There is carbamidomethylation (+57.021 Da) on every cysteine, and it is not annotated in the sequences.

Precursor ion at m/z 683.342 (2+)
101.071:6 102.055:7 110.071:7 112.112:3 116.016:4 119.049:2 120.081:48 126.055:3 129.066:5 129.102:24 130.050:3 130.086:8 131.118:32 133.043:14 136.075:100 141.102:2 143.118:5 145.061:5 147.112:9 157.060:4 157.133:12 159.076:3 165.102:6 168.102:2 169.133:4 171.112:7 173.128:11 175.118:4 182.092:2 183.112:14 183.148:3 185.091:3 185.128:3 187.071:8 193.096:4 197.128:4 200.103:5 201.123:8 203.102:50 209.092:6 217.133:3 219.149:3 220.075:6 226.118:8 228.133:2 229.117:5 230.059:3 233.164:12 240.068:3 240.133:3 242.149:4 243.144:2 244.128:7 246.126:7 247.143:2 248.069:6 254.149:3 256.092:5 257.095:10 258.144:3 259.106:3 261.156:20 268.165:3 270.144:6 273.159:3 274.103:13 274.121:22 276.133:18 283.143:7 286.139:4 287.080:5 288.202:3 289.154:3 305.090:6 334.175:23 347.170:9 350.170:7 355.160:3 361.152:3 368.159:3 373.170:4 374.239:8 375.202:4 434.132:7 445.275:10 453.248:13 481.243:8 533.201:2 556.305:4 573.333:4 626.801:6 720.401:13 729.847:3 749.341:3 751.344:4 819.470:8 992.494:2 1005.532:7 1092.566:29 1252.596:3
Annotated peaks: 147.112 is y1 +K | 261.156 is y2 +N | 374.239 is y3 +L | 445.275 is y4 +A | 573.333 is y5 +Q | 720.401 is y6 +F | 819.470 is y7 +V | 1005.532 is y9 +GE | 1092.566 is y10 +S | 1252.596 is y11 +C | 626.801 is y11^2 | 274.121 is b2 +IC | 361.152 is b3 +S | 129.102 is y1-18 | 130.086 is y1-17 | 243.144 is y2-18 | 244.128 is y2-17 | 556.305 is y5-17 | 246.126 is a2 | 256.092 is int. SGE-18 | 274.103 is int. SGE | 286.139 is int. GEV | 287.080 is int. CSG-18 | 305.090 is int. CSG | 347.170 is int. FQA | 373.170 is int. SGEV | 375.202 is int. VFQ | 434.132 is int. CSGE | 101.071 is Imm-Q | 102.055 is Imm-E | 120.081 is Imm-F | 133.043 is Imm-C(cam)
ID: ICSGEVFQALNK (fairly confident, 90%)
PTMs: only the fixed ones
Elemental formula: C59H96N16O19S
Matched intensity: 38%
Protein: LIM domain-containing protein (Bma-unc-97, A0A0J9XMT5)
Residues: 272-283
Measured neutral mass: 1364.669 Da
Order not shown by the fragments: G4-E5

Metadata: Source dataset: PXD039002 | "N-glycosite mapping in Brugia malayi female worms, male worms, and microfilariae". Sample organism: Brugia malayi. Sample details: material: microfilariae; time: microfilariae; treatment: PNGase F deglycosylation in 18O water; extract: total tryptic peptides (no enrichment). Proteins were cut into peptides with trypsin. Acquisition details: instrument Q Exactive, fragmentation HCD.